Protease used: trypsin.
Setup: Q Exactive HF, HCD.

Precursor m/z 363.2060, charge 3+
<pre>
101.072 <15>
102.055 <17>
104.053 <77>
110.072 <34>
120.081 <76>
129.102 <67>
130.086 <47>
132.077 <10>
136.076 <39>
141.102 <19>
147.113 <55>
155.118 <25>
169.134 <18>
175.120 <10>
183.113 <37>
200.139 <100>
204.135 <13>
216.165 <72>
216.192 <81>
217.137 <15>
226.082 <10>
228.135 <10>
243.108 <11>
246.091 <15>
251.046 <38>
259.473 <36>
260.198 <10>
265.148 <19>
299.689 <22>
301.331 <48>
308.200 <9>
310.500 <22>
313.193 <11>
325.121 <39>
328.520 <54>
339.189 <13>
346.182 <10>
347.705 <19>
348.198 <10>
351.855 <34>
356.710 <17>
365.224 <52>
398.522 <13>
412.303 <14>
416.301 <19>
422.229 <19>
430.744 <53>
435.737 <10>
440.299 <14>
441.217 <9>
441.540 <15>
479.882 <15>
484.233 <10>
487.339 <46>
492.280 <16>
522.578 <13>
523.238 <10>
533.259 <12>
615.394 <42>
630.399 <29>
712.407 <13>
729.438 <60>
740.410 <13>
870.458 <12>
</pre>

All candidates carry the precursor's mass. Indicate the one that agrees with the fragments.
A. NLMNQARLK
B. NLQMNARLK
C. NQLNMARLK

A; NLMNQARLK. Matched b and y ions by option: 10 for A, 6 for B and 5 for C.

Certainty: 99%
Peak identities: {"147.113": "y1", "260.198": "y2", "416.301": "y3", "487.339": "y4", "615.394": "y5", "308.200": "y5²⁺", "729.438": "y6", "365.224": "y6²⁺", "430.744": "y7²⁺", "228.135": "b2", "129.102": "y1-H2O", "130.086": "y1-NH3", "299.689": "y5-NH3²⁺", "712.407": "y6-NH3", "356.710": "y6-NH3²⁺", "422.229": "y7-NH3²⁺", "200.139": "a2", "101.072": "immonium Q", "104.053": "immonium M"}